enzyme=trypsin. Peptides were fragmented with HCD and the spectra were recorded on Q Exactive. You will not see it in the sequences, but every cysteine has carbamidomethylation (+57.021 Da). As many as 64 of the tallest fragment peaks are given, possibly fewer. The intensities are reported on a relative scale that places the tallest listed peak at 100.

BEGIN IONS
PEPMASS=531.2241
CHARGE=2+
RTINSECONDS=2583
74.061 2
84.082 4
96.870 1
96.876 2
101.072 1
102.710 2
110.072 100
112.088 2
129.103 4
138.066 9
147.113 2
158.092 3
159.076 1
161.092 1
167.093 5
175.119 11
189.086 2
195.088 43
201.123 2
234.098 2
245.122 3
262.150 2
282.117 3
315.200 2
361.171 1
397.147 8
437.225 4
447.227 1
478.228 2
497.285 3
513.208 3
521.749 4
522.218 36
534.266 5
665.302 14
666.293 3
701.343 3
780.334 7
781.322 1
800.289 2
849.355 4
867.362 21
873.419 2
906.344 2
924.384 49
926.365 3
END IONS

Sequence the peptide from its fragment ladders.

The precursor at m/z 531.2241 with charge 2+ has a neutral mass of 1060.434 Da.

From a start of water plus a proton (19.018), the y ions read from the C-terminal end:
y1 175.119: +156.101 = R
y2 262.150: +87.031 = S
y4 447.227: +185.077 = a gap, perhaps A + N, or G + Q
y5 534.266: +87.039 = S
y6 665.302: +131.036 = M
y7 780.334: +115.032 = D
y8 867.362: +87.028 = S
y9 924.384: +57.022 = G
The whole peptide (MH+) lies 137.06 above the last y ion, matching H

From the N-terminus, the b series, with one proton (1.007) as its origin:
b2 195.088: +194.081 = a gap, perhaps G + H
b3 282.117: +87.029 = S
b4 397.147: +115.030 = D
b 800.289: +403.142 = residues left unassigned
Subtract the last b ion from the whole peptide (MH+, less water): 243.14 = a gap, perhaps D + K, or R + S

That gives HGSDMS(185.077 Da)SR; these steps do not settle the rest.

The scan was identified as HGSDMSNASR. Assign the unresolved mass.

Gap 185.077 -> NA (185.080)
Its calculated mass is 1060.436 Da, and the precursor gives 1060.434.

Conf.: 99%
Annotated peaks: 110.072 immonium H | 112.088 immonium R-17 | 158.092 y1-17 | 159.076 internal AS | 167.093 a2 | 175.119 y1 | 195.088 b2 | 245.122 y2-17 | 262.150 y2 | 282.117 b3 | 397.147 b4 | 447.227 y4 | 522.218 precursor-18^2 | 534.266 y5 | 665.302 y6 | 780.334 y7 | 800.289 b8 | 849.355 y8-18 | 867.362 y8 | 924.384 y9